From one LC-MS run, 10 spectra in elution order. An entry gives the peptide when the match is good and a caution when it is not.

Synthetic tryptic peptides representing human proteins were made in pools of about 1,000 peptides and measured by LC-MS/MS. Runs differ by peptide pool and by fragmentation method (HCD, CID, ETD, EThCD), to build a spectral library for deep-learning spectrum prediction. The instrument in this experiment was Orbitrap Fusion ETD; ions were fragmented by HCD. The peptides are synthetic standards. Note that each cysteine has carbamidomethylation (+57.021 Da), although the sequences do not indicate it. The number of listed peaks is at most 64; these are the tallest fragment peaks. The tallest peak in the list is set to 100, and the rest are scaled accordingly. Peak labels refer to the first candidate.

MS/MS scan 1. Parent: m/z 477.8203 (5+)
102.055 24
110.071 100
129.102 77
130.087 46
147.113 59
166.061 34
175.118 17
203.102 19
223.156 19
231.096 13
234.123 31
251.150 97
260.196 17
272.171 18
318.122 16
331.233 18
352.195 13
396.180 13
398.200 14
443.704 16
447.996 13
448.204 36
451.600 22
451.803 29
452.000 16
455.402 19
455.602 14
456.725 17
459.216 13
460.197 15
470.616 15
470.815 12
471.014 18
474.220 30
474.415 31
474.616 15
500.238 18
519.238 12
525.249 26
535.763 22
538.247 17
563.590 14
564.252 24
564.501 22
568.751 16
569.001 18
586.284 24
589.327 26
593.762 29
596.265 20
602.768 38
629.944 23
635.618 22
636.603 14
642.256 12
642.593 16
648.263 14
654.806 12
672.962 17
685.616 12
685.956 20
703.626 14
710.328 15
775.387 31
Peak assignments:
ion	m/z
y1 +K	147.11
y2 +L	260.20
y3 +A	331.23
y5 +EE	589.33
y7 +GE	775.39
y8++ +H	456.73
y9++ +S	500.24
y10++ +A	535.76
y11++ +T	586.28
y12++ +H	654.81
y14+++ +HQ	525.25
y15+++ +D	563.59
y17+++ +DT	635.62
b2 +LH	251.15
b3 +T	352.20
b5 +ED	596.27
b17+++	642.59
b18+++ +E	685.62
y1-H2O	129.10
y1-NH3	130.09
y8-NH3++	448.20
y13-NH3++	710.33
a2	223.16
parent-H2O^5	474.22
parent-NH3^5	474.42
TE-CO internal	203.10
TE internal	231.10
imm. E	102.06
imm. H	110.07
parent-NH3^5 isotope	474.62
b18+++ isotope	685.96
Sequence: LHTEDTDHQHTASHGEEEALK (99%)
Mods: none
Calculated monoisotopic mass: 2384.0629 Da
Precursor error: +0.9 ppm
Matched intensity: 60%
Order taken from the database: L1-H2, H8-Q9, G15-E16

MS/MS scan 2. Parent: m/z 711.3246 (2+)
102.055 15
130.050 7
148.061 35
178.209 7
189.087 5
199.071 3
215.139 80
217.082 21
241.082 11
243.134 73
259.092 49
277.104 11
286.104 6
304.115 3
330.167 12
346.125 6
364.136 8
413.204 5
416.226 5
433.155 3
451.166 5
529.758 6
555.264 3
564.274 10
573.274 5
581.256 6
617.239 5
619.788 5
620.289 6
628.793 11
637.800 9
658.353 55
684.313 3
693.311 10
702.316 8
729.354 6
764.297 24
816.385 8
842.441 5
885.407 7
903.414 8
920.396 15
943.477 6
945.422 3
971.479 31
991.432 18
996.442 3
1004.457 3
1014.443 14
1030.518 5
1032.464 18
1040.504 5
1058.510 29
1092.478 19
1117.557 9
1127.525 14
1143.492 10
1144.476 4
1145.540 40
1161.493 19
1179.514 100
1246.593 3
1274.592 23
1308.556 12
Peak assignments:
ion	m/z
y1 +E	148.06
y2 +E	277.10
y3 +S	364.14
y4 +S	451.17
y7 +PSE	764.30
y8 +R	920.40
y9 +A	991.43
y10 +T	1092.48
y11 +S	1179.51
y12 +E	1308.56
b2 +LE	243.13
b3 +S	330.17
b6 +TAR	658.35
b8 +PS	842.44
b9 +E	971.48
b10 +S	1058.51
b10++	529.76
b11 +S	1145.54
b11++	573.27
b12 +E	1274.59
b12++	637.80
y1-H2O	130.05
y2-H2O	259.09
y3-H2O	346.13
y4-H2O	433.16
y11-H2O	1161.49
y11-H2O++	581.26
b4-H2O	413.20
b10-H2O	1040.50
b11-H2O	1127.53
b11-H2O++	564.27
b12-H2O++	628.79
a2	215.14
a9	943.48
a10	1030.52
a11	1117.56
a12	1246.59
parent-H2O++	702.32
ST internal	189.09
ES-H2O internal	199.07
ES internal	217.08
SES-H2O internal	286.10
SES internal	304.12
STAR internal	416.23
PSESSE internal	617.24
imm. E	102.06
Sequence: LESTARPSESSEE (99%)
Mods: none
Calculated monoisotopic mass: 1420.6318 Da
Precursor error: +2.0 ppm
Matched intensity: 87%
Order taken from the database: P7-S8

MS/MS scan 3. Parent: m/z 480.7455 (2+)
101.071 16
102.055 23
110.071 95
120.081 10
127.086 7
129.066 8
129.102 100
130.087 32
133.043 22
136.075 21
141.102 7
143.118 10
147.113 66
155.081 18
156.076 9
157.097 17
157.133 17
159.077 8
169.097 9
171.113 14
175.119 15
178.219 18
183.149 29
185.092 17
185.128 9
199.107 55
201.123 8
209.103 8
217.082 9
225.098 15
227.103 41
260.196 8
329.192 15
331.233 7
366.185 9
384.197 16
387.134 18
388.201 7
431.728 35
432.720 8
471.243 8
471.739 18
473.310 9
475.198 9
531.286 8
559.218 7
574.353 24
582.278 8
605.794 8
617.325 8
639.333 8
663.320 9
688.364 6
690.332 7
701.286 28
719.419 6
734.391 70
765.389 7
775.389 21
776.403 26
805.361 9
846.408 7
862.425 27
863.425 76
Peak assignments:
ion	m/z
y1 +K	147.11
y2 +I	260.20
y3 +A	331.23
y5 +AA	473.31
y6 +T	574.35
y7 +C	734.39
y8 +E	863.43
b2 +PE	227.10
b3 +C	387.13
b5 +TA	559.22
b7 +AA	701.29
y1-H2O	129.10
y1-NH3	130.09
y8-NH3	846.41
a2	199.11
parent-H2O++	471.74
imm. E	102.06
imm. C(cam)	133.04
Sequence: PECTAAAIK (99%)
Mods: only the fixed ones
Calculated monoisotopic mass: 959.4746 Da
Precursor error: +1.9 ppm
Matched intensity: 48%
Order taken from the database: none

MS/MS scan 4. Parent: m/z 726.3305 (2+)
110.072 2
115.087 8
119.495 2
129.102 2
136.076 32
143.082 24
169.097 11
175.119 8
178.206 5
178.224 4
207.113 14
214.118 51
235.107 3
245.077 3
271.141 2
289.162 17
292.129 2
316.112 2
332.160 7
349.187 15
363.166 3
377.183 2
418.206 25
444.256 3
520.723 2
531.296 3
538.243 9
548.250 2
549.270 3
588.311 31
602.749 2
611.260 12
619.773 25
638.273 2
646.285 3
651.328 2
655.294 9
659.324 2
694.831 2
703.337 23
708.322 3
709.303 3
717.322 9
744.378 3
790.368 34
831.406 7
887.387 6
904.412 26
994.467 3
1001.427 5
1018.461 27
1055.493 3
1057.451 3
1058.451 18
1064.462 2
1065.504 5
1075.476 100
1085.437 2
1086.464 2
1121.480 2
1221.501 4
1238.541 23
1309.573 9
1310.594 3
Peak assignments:
ion	m/z
y1 +R	175.12
y2 +N	289.16
y3 +E	418.21
y4 +I	531.30
y5 +G	588.31
y6 +D	703.34
y7 +S	790.37
y8 +N	904.41
y9 +N	1018.46
y10 +G	1075.48
y10++	538.24
y11 +Y	1238.54
y11++	619.77
y12 +A	1309.57
y12++	655.29
b2 +AA	143.08
b3 +A	214.12
b4 +Y	377.18
b6 +GN	548.25
y8-NH3	887.39
y9-NH3	1001.43
y10-NH3	1058.45
y11-NH3	1221.50
y11-NH3++	611.26
y12-H2O++	646.29
a2	115.09
a4	349.19
parent-H2O++	717.32
AY-CO internal	207.11
AY internal	235.11
AYG internal	292.13
AAYG internal	363.17
imm. Y	136.08
y12 isotope	1310.59
Sequence: AAAYGNNSDGIENR (99%)
Mods: none
Calculated monoisotopic mass: 1450.6437 Da
Precursor error: +1.9 ppm
Matched intensity: 86%
Order taken from the database: none

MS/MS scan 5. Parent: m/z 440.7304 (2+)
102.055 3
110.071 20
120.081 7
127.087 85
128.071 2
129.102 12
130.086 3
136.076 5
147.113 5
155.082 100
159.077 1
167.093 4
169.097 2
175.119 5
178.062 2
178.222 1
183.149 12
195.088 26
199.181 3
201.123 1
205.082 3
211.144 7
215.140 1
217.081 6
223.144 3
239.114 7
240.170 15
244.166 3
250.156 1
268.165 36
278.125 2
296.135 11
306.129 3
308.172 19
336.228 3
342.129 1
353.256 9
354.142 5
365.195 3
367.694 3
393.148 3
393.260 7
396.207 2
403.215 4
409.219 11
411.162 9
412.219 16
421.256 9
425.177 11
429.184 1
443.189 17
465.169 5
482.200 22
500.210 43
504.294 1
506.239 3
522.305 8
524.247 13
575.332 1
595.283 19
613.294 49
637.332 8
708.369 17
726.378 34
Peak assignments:
ion	m/z
y2 +DA	205.08
y3 +T	306.13
y4 +H	443.19
y5 +G	500.21
y6 +L	613.29
y7 +L	726.38
y8++ +P	412.22
b2 +GP	155.08
b3 +L	268.17
b6 +LGH	575.33
b8++ +TD	396.21
y4-H2O	425.18
y5-H2O	482.20
y6-H2O	595.28
y7-H2O	708.37
y8-H2O++	403.22
b3-H2O	250.16
a2	127.09
a3	240.17
GH-CO internal	167.09
PL-CO internal	183.15
GH internal	195.09
PL internal	211.14
TD internal	217.08
HT internal	239.11
GHT-H2O internal	278.13
GHT internal	296.14
LGH internal	308.17
HTD internal	354.14
LGHT internal	409.22
GHTD internal	411.16
LLGH internal	421.26
imm. H	110.07
Sequence: GPLLGHTDA (99%)
Mods: none
Calculated monoisotopic mass: 879.4450 Da
Precursor error: +1.4 ppm
Matched intensity: 83%
Order taken from the database: none

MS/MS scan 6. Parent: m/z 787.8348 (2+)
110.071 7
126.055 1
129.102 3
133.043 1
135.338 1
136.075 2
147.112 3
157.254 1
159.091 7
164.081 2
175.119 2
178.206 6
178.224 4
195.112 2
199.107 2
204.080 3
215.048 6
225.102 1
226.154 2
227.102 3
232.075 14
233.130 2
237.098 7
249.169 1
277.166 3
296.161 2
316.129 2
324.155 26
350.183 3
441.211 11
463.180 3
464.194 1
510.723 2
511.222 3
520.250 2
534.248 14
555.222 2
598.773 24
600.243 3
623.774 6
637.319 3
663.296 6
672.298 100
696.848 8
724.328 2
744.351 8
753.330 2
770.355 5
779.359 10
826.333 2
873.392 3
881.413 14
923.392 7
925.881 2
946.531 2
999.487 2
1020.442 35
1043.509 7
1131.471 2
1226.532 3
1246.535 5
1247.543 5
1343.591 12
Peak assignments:
ion	m/z
y3 +WEE	463.18
y4 +H	600.24
y6 +PE	826.33
y7 +P	923.39
y8 +P	1020.44
y8++	510.72
y10 +PE	1246.54
y10++	623.77
y11 +P	1343.59
y11++	672.30
b2 +AC	232.08
b5 +PPE	555.22
y9-H2O	1131.47
y11-H2O++	663.30
a2	204.08
PP internal	195.11
PE-CO internal	199.11
PE internal	227.10
WE internal	316.13
PPE internal	324.16
PPPEHW internal	744.35
imm. H	110.07
imm. C(cam)	133.04
imm. W	159.09
y10 isotope	1247.54
Sequence: ACPPEPPPEHWEE (99%)
Mods: only the fixed ones
Calculated monoisotopic mass: 1573.6507 Da
Precursor error: +2.7 ppm
Matched intensity: 61%
Order taken from the database: A1-C2, P4-E5, P8-E9, W11-E13

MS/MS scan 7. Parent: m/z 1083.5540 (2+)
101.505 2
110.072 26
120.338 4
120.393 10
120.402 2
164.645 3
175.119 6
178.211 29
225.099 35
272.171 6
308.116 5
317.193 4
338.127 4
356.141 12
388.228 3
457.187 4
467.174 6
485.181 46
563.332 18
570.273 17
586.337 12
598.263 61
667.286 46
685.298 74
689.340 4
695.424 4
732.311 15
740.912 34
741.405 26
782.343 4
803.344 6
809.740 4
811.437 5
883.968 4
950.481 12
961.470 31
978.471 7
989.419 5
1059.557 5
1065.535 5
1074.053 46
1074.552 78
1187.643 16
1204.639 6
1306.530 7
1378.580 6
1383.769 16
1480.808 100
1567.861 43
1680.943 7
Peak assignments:
ion	m/z
y1 +R	175.12
y3 +AA	317.19
y4 +A	388.23
y6 +PT	586.34
y10	961.47
y11 +I	1074.55
y12 +L	1187.64
y14 +PV	1383.77
y15 +P	1480.81
y15++	740.91
y16 +S	1567.86
y17 +I	1680.94
b2 +HS	225.10
b3 +M	356.14
b4 +E	485.18
b5 +I	598.26
b6 +S	685.30
b7 +P	782.34
b9 +PV	978.47
b11 +LI	1204.64
b3-H2O	338.13
b4-H2O	467.17
b6-H2O	667.29
a4	457.19
a5	570.27
a9	950.48
parent-H2O++	1074.05
imm. H	110.07
y15++ isotope	741.41
Sequence: HSMEISPPVLISSSNPTAAAR picked at isotope +1 (99%)
Mods: none
Calculated monoisotopic mass: 2164.0947 Da
Matched intensity: 84%
Order taken from the database: H1-S2, P8-V9, S12-N15, P16-T17

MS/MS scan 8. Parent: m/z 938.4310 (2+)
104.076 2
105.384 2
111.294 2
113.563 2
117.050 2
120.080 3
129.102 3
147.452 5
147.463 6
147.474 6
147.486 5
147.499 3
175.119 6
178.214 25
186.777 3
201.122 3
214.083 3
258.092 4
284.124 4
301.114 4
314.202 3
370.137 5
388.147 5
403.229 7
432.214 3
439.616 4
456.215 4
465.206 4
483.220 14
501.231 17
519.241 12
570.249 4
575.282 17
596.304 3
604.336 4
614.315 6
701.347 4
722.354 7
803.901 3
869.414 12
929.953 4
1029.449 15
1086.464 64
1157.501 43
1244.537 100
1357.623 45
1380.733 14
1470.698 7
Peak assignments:
ion	m/z
y1 +R	175.12
y3 +EV	403.23
y5 +GD	575.28
y6 +F	722.35
y7 +F	869.41
y8 +C	1029.45
y9 +G	1086.46
y10 +A	1157.50
y11 +S	1244.54
y12 +L	1357.62
y13 +L	1470.70
b6	519.24
y10-H2O++	570.25
b3-H2O	214.08
b4-H2O	301.11
b5-H2O	388.15
b6-H2O	501.23
b7-H2O	614.32
b8-H2O	701.35
SL internal	201.12
SLL internal	314.20
imm. F	120.08
Sequence: GSSSSLLSAGCFFGDEVR (99%)
Mods: only the fixed ones
Calculated monoisotopic mass: 1874.8469 Da
Precursor error: +0.3 ppm
Matched intensity: 74%
Order taken from the database: G1-S5, G14-D15, E16-V17

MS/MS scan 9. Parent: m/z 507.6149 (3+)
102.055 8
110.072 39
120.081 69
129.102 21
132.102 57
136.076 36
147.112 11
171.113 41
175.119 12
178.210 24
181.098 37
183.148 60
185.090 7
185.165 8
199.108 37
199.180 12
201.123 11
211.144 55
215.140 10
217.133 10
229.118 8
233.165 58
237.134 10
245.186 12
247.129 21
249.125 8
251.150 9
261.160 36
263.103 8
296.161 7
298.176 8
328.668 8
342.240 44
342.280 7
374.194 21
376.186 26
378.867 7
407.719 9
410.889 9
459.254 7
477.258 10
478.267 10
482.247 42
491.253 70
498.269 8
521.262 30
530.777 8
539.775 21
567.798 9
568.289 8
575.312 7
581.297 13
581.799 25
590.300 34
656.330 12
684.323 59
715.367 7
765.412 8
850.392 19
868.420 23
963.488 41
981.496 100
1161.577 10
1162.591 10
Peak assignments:
ion	m/z
y1 +L	132.10
y2 +L	245.19
y3 +P	342.24
b2 +VH	237.13
b3 +H	374.19
b4 +F	521.26
b5 +Y	684.32
b7 +PS	868.42
b8 +L	981.50
b8++	491.25
b9++ +P	539.78
b10++ +T	590.30
b7-H2O	850.39
b8-H2O	963.49
b8-H2O++	482.25
b9-H2O++	530.78
b10-H2O	1161.58
b10-H2O++	581.30
a5	656.33
PT-CO internal	171.11
PT-H2O internal	181.10
LP-CO internal	183.15
PS internal	185.09
PT internal	199.11
SL internal	201.12
LP internal	211.14
PTP internal	296.16
PSL internal	298.18
imm. H	110.07
imm. F	120.08
imm. Y	136.08
b10-H2O isotope	1162.59
Sequence: VHHFYPSLPTPLL (99%)
Mods: none
Calculated monoisotopic mass: 1519.8187 Da
Precursor error: +2.7 ppm
Matched intensity: 71%
Order taken from the database: V1-H2, P6-S7

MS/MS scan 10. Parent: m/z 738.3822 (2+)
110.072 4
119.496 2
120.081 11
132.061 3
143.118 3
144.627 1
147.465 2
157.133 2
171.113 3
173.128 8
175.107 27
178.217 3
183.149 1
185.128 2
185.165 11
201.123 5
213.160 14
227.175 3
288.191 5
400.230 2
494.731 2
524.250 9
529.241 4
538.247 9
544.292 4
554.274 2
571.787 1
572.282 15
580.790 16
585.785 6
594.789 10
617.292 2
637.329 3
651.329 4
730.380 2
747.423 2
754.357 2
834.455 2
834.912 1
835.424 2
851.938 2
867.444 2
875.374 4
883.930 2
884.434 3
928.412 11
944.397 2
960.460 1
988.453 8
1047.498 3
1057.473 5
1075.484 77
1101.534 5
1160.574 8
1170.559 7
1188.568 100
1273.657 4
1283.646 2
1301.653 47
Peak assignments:
ion	m/z
y2 +VG	175.11
y3 +L	288.19
b2 +SI	201.12
b5 +SFH	572.28
b9	928.41
b10 +F	1075.48
b10++	538.25
b11 +I	1188.57
b11++	594.79
b12 +L	1301.65
b12++	651.33
b5-H2O	554.27
b10-H2O	1057.47
b10-H2O++	529.24
b11-H2O	1170.56
b11-H2O++	585.79
b12-H2O	1283.65
a2	173.13
a5	544.29
a10	1047.50
a11	1160.57
a12	1273.66
LV-CO internal	185.17
LV internal	213.16
IL internal	227.18
PSGDFI internal	617.29
imm. H	110.07
imm. F	120.08
Sequence: SISFHPSGDFILVG (45%); alternatively SIFSHPSGDFILVG (40%)
The order of two neighbouring residues is in doubt.